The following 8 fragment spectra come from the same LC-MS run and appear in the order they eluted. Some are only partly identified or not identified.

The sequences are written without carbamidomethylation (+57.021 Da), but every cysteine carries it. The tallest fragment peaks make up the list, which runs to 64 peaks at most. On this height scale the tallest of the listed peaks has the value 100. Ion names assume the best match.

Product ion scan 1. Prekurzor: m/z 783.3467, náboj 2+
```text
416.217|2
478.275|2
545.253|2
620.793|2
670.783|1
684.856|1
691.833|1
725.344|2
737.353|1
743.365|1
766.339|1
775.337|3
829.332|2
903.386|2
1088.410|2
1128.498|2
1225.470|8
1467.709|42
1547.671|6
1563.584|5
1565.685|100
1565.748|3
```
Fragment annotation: 416.217 y4-H3PO4, 478.275 b4, 545.253 y5-H3PO4, 620.793 y12-H3PO4^2+, 737.353 b7, 829.332 y7, 1088.410 y10, 1225.470 y11, 1565.685 p
Shortlist:
1) NIIHGSDSVES[Phospho]AEK (0.75)
2) NIIHGSDS[Phospho]VESAEK (0.15)
Observed mass: 1564.679 Da

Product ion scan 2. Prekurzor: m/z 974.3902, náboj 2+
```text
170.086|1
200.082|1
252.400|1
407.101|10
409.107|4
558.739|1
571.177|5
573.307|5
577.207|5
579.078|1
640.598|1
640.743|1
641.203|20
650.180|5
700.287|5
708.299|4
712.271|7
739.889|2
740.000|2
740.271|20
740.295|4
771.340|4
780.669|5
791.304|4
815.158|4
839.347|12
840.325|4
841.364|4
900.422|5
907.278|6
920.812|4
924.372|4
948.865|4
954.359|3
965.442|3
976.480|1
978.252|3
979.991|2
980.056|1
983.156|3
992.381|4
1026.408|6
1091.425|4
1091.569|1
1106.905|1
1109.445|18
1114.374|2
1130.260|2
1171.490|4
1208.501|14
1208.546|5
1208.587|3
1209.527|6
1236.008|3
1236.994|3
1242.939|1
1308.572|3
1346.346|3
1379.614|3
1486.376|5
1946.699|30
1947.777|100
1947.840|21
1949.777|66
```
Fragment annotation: 407.101 b2, 641.203 b4, 712.271 a5, 740.271 b5, 771.340 y14^2+, 839.347 b6, 954.359 b7, 1091.425 y10-H2O, 1109.445 y10, 1114.374 b8, 1208.501 y11, 1947.777 p
Shortlist:
1) Y[Phospho]YYAVVDCDSPETASK (0.60)
2) YY[Phospho]YAVVDCDSPETASK (0.30)
Observed mass: 1946.766 Da

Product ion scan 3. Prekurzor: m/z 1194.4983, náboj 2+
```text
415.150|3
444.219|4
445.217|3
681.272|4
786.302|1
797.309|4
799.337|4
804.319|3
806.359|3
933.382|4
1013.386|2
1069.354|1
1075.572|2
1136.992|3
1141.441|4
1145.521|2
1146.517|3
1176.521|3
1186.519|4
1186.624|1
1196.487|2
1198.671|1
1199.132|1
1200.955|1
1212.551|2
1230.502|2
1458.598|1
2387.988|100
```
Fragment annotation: 415.150 b4-H2O, 444.219 y4, 786.302 b7-H2O, 797.309 y7, 804.319 b7, 1013.386 y9, 1141.441 y10, 1145.521 p-H3PO4^2+, 1230.502 b11-NH3
Shortlist:
1) EESSELEQPFAQDTS[Phospho]SVGPDR (0.50)
2) EESSELEQPFAQDTSS[Phospho]VGPDR (0.40)
Observed mass: 2386.982 Da

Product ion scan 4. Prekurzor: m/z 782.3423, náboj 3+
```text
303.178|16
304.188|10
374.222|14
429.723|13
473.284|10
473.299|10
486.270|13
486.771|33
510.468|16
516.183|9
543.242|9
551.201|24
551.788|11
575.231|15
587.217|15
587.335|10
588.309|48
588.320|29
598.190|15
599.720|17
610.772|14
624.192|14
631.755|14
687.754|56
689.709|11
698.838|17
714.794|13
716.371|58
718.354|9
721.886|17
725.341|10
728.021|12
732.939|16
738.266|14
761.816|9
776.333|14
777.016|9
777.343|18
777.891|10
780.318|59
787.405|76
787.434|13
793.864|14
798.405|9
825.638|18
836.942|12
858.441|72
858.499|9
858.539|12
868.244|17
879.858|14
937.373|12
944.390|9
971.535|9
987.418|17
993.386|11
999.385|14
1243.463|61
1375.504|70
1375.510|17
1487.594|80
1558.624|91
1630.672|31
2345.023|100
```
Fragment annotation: 303.178 y2, 374.222 y3, 429.723 y8^2+, 473.284 y4, 486.270 y9^2+, 551.201 b9^2+, 551.788 y10^2+, 588.309 y5, 687.754 b12^2+, 716.371 y6, 776.333 p-H2O^3+, 787.405 y7, 858.441 y8, 971.535 y9, 1243.463 b11, 1487.594 b13, 1558.624 b14, 2345.023 p
Shortlist:
1) ADRDESSPY[Phospho]AAMLAAQDVAQR (0.98)
Theoretical neutral mass: 2344.0155 Da
Precursor error: -4.4 ppm
Observed mass: 2344.005 Da

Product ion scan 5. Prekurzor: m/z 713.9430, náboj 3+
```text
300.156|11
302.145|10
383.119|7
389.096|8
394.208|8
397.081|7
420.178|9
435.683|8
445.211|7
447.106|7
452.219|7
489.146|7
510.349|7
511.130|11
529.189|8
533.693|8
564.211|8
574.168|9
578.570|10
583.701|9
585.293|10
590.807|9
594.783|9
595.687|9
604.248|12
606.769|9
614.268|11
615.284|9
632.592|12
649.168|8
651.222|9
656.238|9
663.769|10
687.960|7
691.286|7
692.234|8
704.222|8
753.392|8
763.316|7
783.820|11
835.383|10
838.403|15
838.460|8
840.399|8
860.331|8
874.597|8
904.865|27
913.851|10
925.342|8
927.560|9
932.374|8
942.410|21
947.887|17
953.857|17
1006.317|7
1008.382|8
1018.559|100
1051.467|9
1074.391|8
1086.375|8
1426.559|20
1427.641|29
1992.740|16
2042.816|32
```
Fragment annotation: 783.820 b14-H3PO4^2+, 838.403 y8, 947.887 y17-H3PO4^2+, 1992.740 y17
Shortlist:
1) FSGWY[Phospho]DADLS[Phospho]PAGHEEAK (0.50)
2) FS[Phospho]GWYDADLS[Phospho]PAGHEEAK (0.05)
Observed mass: 2138.807 Da

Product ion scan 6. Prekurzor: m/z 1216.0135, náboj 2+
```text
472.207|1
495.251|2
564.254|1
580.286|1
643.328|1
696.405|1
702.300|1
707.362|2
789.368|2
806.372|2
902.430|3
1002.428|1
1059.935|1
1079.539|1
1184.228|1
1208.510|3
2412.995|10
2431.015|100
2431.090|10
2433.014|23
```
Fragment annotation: 643.328 b5, 707.362 y7, 789.368 b6-NH3, 806.372 b6, 902.430 b7-NH3, 2431.015 p
Shortlist:
1) QWNTLYLCGTDEY[Phospho]GTATETK (0.40)
2) QWNTLYLCGT[Phospho]DEYGTATETK (0.15)
Observed mass: 2430.012 Da

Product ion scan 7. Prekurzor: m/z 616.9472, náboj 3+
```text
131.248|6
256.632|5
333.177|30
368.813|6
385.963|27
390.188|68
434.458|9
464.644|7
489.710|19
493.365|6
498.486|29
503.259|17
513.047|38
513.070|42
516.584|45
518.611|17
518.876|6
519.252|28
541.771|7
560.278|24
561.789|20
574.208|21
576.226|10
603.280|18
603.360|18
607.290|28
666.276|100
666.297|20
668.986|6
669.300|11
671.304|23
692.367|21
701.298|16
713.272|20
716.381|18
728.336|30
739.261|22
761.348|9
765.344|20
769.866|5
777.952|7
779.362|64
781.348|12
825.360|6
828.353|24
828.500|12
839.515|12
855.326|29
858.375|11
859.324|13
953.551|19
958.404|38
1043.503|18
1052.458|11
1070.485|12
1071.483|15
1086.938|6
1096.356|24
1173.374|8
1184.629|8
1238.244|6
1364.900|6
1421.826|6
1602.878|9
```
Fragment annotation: 333.177 y3, 390.188 y7^2+, 666.276 y6, 761.348 y7-H2O, 779.362 y7, 828.353 b7, 1052.458 b9-H2O, 1070.485 b9, 1071.483 b9 13C
Shortlist:
1) VGEVTY[Phospho]VELLM[Oxidation]DAEGK (0.75)
2) VGEVT[Phospho]YVELLM[Oxidation]DAEGK (0.05)
Observed mass: 1847.820 Da

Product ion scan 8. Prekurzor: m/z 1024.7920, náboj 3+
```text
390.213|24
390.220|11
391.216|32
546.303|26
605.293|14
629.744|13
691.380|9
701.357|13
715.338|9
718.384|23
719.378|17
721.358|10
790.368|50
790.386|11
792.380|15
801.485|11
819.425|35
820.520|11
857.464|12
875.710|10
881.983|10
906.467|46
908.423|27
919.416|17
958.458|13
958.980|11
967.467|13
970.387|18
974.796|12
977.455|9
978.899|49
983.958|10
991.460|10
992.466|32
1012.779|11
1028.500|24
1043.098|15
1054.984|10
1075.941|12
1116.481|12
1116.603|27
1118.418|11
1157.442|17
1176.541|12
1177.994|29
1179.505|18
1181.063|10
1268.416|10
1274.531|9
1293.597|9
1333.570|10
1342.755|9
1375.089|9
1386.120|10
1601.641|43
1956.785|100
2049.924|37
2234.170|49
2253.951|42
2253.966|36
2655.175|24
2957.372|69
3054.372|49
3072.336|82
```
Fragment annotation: 390.213 y3, 546.303 y5, 605.293 b5, 629.744 y11^2+, 701.357 b6-NH3, 718.384 b6, 790.368 y7, 819.425 b7, 906.467 b8, 919.416 y8, 970.387 y17-NH3^2+, 978.899 y17^2+, 1116.603 b10, 1157.442 y10, 1177.994 y21^2+, 1601.641 y14, 1956.785 y17, 2253.951 y20
Shortlist:
1) VLDNYLTSPLPEEVDETS[Phospho]AEDEGVSQR (0.85)
Theoretical neutral mass: 3071.3496 Da
Precursor error: +1.5 ppm
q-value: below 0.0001
Observed mass: 3071.354 Da

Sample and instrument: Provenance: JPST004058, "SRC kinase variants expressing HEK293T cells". The biological source of the sample is Homo sapiens. Experimental condition: strain: HEK293T; material: cell lysate; extract: TiO2 phosphopeptide enrichment. Cleaved with trypsin.